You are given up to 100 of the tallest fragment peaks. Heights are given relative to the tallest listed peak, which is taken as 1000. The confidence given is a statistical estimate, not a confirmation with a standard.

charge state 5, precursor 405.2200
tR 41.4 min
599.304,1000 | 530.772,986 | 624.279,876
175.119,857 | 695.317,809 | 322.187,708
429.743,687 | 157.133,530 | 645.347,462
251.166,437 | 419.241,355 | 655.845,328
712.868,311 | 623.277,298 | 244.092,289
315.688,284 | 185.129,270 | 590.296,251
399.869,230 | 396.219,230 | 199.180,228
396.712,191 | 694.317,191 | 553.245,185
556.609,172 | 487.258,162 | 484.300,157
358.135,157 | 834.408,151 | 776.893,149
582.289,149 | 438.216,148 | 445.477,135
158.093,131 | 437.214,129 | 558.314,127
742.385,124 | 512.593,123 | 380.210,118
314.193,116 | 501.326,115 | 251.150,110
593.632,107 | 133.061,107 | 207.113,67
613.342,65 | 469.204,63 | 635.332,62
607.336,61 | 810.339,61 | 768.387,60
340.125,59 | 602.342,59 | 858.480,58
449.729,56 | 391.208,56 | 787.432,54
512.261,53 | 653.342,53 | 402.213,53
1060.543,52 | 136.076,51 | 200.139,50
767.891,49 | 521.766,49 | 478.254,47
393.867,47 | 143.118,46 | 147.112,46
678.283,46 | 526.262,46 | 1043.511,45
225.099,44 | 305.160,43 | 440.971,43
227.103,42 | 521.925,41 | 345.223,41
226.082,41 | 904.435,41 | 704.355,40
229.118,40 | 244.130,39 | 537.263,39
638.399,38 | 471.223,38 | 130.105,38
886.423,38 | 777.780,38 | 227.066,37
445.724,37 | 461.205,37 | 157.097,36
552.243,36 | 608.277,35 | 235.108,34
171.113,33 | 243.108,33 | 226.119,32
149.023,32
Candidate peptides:
  LIKDQNLHSDVEEGIRR [99%]
Chemical formula: C85H144N28O29 | Theoretical neutral mass: 2021.0654 Da | Mass error: -0.9 ppm | Explained intensity: 51% | Backbone bonds with an ion: 12 of 16 | Source protein: 2-oxoglutarate dehydrogenase, mitochondrial (KK1_027441, A0A151S7H9) | Position in protein: 799-815 | Taxon: Cajanus cajan | Precursor neutral mass: 2021.064 Da | Residues the ladder does not order: L1-K3, G14-R16
Fragment matches:
  143.118 GI-CO internal
  158.093 y1-NH3
  171.113 GI internal
  175.119 y1
  199.180 a2
  225.099 HS internal
  229.118 VE internal
  243.108 QN internal
  244.092 DQ internal
  244.130 KD internal
  251.150 LH internal
  251.166 y4(2+)
  314.193 y2-NH3
  315.688 y5(2+)
  340.125 HSD internal
  358.135 DQN internal
  380.210 y6(2+)
  399.869 y10(3+)
  429.743 y7(2+)
  471.223 DQNL internal
  478.254 y8-H2O(2+)
  484.300 y4-NH3
  487.258 y8(2+)
  501.326 y4
  521.766 y9-H2O(2+)
  530.772 y9(2+)
  556.609 y14(3+)
  590.296 y10-H2O(2+)
  599.304 y10(2+)
  613.342 y5-NH3
  655.845 y11(2+)
  704.355 y12-NH3(2+)
  712.868 y12(2+)
  742.385 y6-NH3
  767.891 y13-H2O(2+)
  768.387 y13-NH3(2+)
  776.893 y13(2+)
  834.408 y14(2+)
  858.480 y7
  1043.511 y9-NH3
  1060.543 y9
Probably co-isolated: LAADDFR (2+, m/z 404.20): b2 185.129, y2 322.187, y3 437.214, y4 552.243, y5 623.277, y6 694.317

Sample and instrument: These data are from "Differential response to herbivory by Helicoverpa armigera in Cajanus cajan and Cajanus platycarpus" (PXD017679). The sample was sourced from Cajanus cajan. Conditions of this sample: material: leaf. Cleavage enzyme: trypsin. Recorded on Q Exactive HF.